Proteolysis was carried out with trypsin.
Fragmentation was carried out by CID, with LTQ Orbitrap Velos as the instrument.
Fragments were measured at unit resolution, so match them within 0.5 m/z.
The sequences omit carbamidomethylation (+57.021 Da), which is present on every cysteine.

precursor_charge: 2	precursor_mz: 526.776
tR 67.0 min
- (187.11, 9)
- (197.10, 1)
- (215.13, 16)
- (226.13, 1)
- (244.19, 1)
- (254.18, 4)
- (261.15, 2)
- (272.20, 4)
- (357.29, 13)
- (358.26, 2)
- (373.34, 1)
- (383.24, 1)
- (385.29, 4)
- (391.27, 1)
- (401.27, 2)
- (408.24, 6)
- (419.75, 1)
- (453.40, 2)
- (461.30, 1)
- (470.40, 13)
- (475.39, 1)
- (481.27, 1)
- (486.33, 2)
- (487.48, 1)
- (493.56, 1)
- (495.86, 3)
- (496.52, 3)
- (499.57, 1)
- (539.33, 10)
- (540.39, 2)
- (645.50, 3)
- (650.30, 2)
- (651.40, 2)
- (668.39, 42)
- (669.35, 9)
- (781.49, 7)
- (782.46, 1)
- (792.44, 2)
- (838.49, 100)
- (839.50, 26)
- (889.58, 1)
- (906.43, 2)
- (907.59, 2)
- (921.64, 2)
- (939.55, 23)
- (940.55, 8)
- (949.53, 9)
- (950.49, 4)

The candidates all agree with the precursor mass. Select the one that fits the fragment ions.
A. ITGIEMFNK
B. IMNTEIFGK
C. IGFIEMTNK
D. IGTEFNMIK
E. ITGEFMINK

Chosen: A (ITGIEMFNK).

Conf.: 99%
Fragment ions: 187.11 a(2) | 215.13 b(2) | 254.18 b(3)-H2O | 261.15 y(2) | 272.20 b(3) | 357.29 a(4) | 385.29 b(4) | 408.24 y(3) | 470.40 y(8)^2 | 486.33 a(5) | 539.33 y(4) | 540.39 y(4) 13C | 645.50 b(6) | 668.39 y(5) | 669.35 y(5) 13C | 781.49 y(6) | 782.46 y(6) 13C | 792.44 b(7) | 838.49 y(7) | 839.50 y(7) 13C | 906.43 b(8) | 939.55 y(8) | 940.55 y(8) 13C